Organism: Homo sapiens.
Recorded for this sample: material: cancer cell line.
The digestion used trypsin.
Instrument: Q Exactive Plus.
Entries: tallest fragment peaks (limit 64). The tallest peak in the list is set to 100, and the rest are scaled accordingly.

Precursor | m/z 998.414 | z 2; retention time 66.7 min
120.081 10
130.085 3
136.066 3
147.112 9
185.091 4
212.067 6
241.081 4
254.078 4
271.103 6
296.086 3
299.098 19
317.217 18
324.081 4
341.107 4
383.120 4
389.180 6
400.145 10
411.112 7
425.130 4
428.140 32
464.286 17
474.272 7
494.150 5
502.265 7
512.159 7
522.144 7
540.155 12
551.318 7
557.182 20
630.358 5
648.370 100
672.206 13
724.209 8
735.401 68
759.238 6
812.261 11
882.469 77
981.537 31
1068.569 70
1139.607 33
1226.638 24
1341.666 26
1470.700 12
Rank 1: DS(+79.97)NEEDSASVFSPSFGLK 99%
Bond coverage: 13 of 17
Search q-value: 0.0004
Protein's organism: Homo sapiens
Measured neutral mass: 1994.813 Da
Order not fixed by the main ion series: D1-E4, G16-L17
Peak assignments:
- 648.37: y6
- 882.47: y8
- 1068.57: y10
- 735.40: y7
- 1139.61: y11
- 428.14: b4-H3PO4
- 981.54: y9
- 1341.67: y13
- 1226.64: y12
- 557.18: b5-H3PO4
- 299.10: b3-H3PO4
- 317.22: y3
- 464.29: y4
- 672.21: b6-H3PO4
- 1470.70: y14
- 120.08: immonium F
- 147.11: y1
- 551.32: y5
- 502.27: int. PSFGL
- 389.18: int. PSFG
- 759.24: b7-H3PO4
- 630.36: y6-H2O
- 185.09: int. SP
- 130.09: y1-NH3